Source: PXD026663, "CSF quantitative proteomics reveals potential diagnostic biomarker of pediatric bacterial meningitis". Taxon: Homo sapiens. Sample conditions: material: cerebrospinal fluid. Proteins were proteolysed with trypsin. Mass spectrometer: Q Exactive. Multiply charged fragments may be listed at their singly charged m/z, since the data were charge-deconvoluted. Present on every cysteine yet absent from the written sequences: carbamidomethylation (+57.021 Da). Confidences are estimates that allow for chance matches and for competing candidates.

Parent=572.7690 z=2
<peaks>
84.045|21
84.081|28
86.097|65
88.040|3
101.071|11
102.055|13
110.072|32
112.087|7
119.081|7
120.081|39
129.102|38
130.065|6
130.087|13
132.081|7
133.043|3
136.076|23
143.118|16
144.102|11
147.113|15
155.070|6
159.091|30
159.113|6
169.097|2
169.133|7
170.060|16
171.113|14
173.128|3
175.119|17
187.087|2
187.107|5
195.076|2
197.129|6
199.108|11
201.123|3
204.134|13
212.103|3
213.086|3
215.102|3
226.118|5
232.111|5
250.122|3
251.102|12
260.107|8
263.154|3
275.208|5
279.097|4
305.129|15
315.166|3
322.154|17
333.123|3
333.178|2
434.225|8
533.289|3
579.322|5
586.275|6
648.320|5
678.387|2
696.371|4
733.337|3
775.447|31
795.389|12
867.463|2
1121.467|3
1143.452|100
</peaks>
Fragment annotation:
147.113	y_1 +K
204.134	y_2 +G
333.178	y_3 +E
434.225	y_4 +T
533.289	y_5 +V
648.320	y_6 +D
795.389	y_7 +F
129.102	y_1-H2O
130.087	y_1-NH3
187.107	y_2-NH3
315.166	y_3-H2O
322.154	a_2
84.045	imm E-H2O
84.081	imm K-NH3
88.040	imm D
102.055	imm E
120.081	imm F
136.076	imm Y
159.091	imm W
Best match: WYFDVTEGK (confidence 0.99)
Precursor error: -0.2 ppm | Bond coverage: 7 of 8 | Protein match: Amyloid-beta precursor protein (APP, P05067) | Position in protein: 307-315 | Protein's organism: Homo sapiens | Precursor neutral mass: 1143.523 Da | Order not shown by the fragments: W1-Y2